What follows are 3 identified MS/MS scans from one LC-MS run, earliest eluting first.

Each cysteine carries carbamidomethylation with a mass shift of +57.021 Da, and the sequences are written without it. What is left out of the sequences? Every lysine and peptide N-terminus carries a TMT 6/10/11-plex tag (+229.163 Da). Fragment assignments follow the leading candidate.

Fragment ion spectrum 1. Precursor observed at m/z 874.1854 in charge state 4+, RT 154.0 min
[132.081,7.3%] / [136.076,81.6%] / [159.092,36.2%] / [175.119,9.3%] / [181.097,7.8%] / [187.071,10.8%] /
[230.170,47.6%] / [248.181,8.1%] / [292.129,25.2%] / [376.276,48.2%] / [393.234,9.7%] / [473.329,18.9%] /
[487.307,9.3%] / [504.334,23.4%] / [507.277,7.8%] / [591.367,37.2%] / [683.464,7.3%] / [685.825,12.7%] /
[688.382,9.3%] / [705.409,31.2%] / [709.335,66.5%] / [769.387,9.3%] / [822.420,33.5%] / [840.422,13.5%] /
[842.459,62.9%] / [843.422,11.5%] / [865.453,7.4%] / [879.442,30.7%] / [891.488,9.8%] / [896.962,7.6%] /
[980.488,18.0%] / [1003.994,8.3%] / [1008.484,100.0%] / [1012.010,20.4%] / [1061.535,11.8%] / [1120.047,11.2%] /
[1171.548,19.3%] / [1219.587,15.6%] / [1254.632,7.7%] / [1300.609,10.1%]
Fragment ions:
m/z 376.276: y1 +K
m/z 504.334: y2 +Q
m/z 591.367: y3 +S
m/z 705.409: y4 +N
m/z 891.488: y5 +W
m/z 1254.632: y8 +AEY
m/z 840.422: y12++
m/z 896.962: y13++ +L
m/z 1012.010: y15++ +TE
m/z 1061.535: y16++ +V
m/z 393.234: b1 +Y
m/z 507.277: b2 +N
m/z 709.335: b4 +SD
m/z 822.420: b5 +L
m/z 879.442: b6 +G
m/z 1008.484: b7 +E
m/z 1171.548: b8 +Y
m/z 1219.587: b20++
m/z 487.307: y2-NH3
m/z 688.382: y4-NH3
m/z 980.488: a7
m/z 187.071: int. GE
m/z 292.129: int. YQ
m/z 136.076: imm Y
m/z 159.092: imm W
m/z 230.170: tag ion
Call: YNSDLGEYQAVTELGRPDAEYWNSQK with an M+2 precursor
Probability: 0.99
Alternative assignments: none in contention
PTMs: only the fixed ones; Monoisotopic mass: 3490.7047 Da; Share of listed intensity explained: 79%; Neutral mass: 3492.712 Da (M+2 peak)

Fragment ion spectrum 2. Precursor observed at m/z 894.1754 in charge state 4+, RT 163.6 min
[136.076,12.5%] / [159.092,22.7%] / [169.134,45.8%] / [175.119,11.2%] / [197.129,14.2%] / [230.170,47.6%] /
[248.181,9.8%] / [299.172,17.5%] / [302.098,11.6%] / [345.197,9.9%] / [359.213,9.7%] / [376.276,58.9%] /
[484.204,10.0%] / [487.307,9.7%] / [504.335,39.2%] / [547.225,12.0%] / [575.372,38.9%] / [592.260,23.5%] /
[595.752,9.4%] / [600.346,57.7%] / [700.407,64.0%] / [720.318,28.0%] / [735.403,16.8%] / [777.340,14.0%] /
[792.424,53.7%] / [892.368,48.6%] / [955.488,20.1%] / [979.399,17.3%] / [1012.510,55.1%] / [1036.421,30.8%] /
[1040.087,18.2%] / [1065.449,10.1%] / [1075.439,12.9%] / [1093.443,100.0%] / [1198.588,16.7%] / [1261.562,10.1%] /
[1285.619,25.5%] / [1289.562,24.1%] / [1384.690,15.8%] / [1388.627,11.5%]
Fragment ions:
m/z 376.276: y1 +K
m/z 504.335: y2 +Q
m/z 575.372: y3 +A
m/z 735.403: y4 +C
m/z 792.424: y5 +G
m/z 955.488: y6 +Y
m/z 1012.510: y7 +G
m/z 1198.588: y8 +W
m/z 1285.619: y9 +S
m/z 1384.690: y10 +V
m/z 345.197: b1 +D
m/z 592.260: b3 +SC
m/z 720.318: b4 +Q
m/z 777.340: b5 +G
m/z 892.368: b6 +D
m/z 979.399: b7 +S
m/z 1036.421: b8 +G
m/z 1093.443: b9 +G
m/z 1289.562: b11 +PV
m/z 1388.627: b12 +V
m/z 487.307: y2-NH3
m/z 1075.439: b9-H2O
m/z 1065.449: a9
m/z 1261.562: a11
m/z 169.134: int. PV-CO
m/z 197.129: int. PV
m/z 299.172: int. LQG
m/z 302.098: int. N(deam)GE
m/z 136.076: imm Y
m/z 159.092: imm W
m/z 230.170: tag ion
Call: DSCQGDSGGPVVSN(deam)GELQGIVSWGYGCAQK with an M+2 precursor
Probability: 0.85
Alternative assignments: none in contention
PTMs: deamidation on N14; Monoisotopic mass: 3570.6761 Da; Share of listed intensity explained: 81%; Neutral mass: 3572.672 Da (M+2 peak)

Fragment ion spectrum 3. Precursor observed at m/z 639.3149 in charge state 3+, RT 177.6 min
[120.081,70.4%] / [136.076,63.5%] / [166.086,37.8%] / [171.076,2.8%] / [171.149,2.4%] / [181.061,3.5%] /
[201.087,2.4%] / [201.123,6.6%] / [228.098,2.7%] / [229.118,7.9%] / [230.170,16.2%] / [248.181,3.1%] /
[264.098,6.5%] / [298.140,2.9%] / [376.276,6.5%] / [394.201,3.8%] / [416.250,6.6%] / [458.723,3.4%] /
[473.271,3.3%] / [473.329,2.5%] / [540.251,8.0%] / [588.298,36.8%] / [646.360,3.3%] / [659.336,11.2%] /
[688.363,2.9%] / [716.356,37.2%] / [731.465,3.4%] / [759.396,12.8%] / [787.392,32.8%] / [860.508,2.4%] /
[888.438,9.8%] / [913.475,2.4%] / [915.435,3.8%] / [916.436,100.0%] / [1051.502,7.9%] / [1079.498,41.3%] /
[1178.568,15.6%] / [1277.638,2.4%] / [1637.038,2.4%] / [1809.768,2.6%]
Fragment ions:
m/z 166.086: y1 +F
m/z 416.250: b1 +W
m/z 473.271: b2 +G
m/z 588.298: b3 +D
m/z 659.336: b4 +A
m/z 716.356: b5 +G
m/z 787.392: b6 +A
m/z 916.436: b7 +E
m/z 1079.498: b8 +Y
m/z 1178.568: b9 +V
m/z 1277.638: b10 +V
m/z 688.363: a5
m/z 759.396: a6
m/z 888.438: a7
m/z 1051.502: a8
m/z 201.087: int. AE
m/z 201.123: int. VE-CO
m/z 229.118: int. VE
m/z 120.081: imm F
m/z 136.076: imm Y
m/z 230.170: tag ion
Call: WGDAGAEYVVESTGVF
Probability: 0.99
Alternative assignments: none in contention
PTMs: only the fixed ones; Monoisotopic mass: 1914.9202 Da; Share of listed intensity explained: 89%; Neutral mass: 1914.923 Da; Peptide ends: one end was not made by the enzyme

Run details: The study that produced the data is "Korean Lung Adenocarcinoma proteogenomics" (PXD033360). Sample origin: Homo sapiens. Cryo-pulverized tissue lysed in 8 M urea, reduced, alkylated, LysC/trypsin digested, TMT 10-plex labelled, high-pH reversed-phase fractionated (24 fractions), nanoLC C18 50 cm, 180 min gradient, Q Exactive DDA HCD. Proteins were proteolysed with trypsin. Note that the data were acquired on Q Exactive with HCD fragmentation.